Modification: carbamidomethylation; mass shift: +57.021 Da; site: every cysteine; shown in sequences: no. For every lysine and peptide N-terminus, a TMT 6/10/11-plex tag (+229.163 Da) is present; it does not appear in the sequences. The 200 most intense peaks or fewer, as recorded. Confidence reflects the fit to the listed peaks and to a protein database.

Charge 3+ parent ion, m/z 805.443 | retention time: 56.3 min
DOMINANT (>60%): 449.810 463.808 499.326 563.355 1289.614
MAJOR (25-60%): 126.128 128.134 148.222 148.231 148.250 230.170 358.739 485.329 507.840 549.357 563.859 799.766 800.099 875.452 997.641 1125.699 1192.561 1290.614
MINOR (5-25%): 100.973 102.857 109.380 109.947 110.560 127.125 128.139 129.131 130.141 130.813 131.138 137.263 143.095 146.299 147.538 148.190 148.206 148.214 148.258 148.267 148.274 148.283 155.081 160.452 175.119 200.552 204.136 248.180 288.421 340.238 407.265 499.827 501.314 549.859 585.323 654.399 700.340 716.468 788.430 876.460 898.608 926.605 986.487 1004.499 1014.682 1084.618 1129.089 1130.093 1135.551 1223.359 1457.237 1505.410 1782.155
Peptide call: KEPLAQPGMESGTEAAALR
Confidence: 99%
Modifications: only the fixed ones
Monoisotopic mass: 2413.3041 Da
Intensity explained: 60%
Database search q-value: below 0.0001
Protein: C-type lectin domain-containing protein (CLEC14A, A0ABI7X6E6)
Location: 434-452
Neutral mass: 2413.307 Da
Order not fixed by the main ion series: K1-E2, G8-M9, G12-E14, A15-L18
Peak identities: 126.128 (reporter ion), 127.125 (reporter ion), 128.134 (reporter ion), 128.139 (reporter ion), 129.131 (reporter ion), 130.141 (reporter ion), 131.138 (reporter ion), 155.081 (int. PG), 175.119 (y1), 230.170 (intact tag), 358.739 (b2++), 407.265 (b3++), 463.808 (b4++), 499.326 (b5++), 499.827 (b5++ isotope), 501.314 (y5), 563.355 (b6++), 563.859 (b6++ isotope), 700.340 (y14-H2O++), 716.468 (b2), 788.430 (y8), 799.766 (prec-NH3+++), 800.099 (prec-NH3+++ isotope), 875.452 (y9), 876.460 (y9 isotope), 898.608 (a4), 926.605 (b4), 986.487 (y10-H2O), 997.641 (b5), 1004.499 (y10), 1125.699 (b6), 1192.561 (y12), 1289.614 (y13), 1290.614 (y13 isotope)

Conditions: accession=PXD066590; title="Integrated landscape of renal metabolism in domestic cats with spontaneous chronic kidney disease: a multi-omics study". Sample origin: Felis catus. The sample: material: kidney medulla. The enzyme used for digestion was trypsin. Instrument = Orbitrap Fusion Lumos.